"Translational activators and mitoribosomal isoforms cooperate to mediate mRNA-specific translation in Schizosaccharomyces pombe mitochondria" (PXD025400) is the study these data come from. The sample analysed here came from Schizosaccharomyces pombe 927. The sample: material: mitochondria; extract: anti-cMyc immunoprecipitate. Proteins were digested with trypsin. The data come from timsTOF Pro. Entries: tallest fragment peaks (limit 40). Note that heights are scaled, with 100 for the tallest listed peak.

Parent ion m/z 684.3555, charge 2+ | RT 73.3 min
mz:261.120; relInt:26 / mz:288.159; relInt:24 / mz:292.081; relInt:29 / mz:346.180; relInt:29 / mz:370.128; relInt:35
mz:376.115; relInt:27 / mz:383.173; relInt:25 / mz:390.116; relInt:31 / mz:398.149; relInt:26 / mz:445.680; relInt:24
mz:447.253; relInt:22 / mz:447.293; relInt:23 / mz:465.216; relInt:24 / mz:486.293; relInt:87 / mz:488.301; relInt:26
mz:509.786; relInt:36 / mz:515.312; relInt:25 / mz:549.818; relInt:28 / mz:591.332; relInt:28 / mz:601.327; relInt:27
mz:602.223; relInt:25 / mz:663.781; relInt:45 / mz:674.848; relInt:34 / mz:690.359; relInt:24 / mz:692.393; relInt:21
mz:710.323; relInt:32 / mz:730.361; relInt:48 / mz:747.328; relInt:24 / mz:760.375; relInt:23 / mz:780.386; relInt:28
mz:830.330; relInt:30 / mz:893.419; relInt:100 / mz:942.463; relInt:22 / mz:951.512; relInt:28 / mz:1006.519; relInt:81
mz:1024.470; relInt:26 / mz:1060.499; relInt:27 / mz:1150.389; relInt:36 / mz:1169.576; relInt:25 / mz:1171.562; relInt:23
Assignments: y4+ (486.293), y5+ (601.327), y6+ (730.361), y7+ (893.419), y8+ (1006.519), y9+ (1169.576)
Proposed sequence: VVYLYEDPLEK, probability 0.99
Modified residues: none; Calculated monoisotopic mass: 1366.7020 Da; Precursor mass error: -4.1 ppm; Matched intensity: 28%; Measured neutral mass: 1366.696 Da; Order not fixed by the main ion series: P8-K11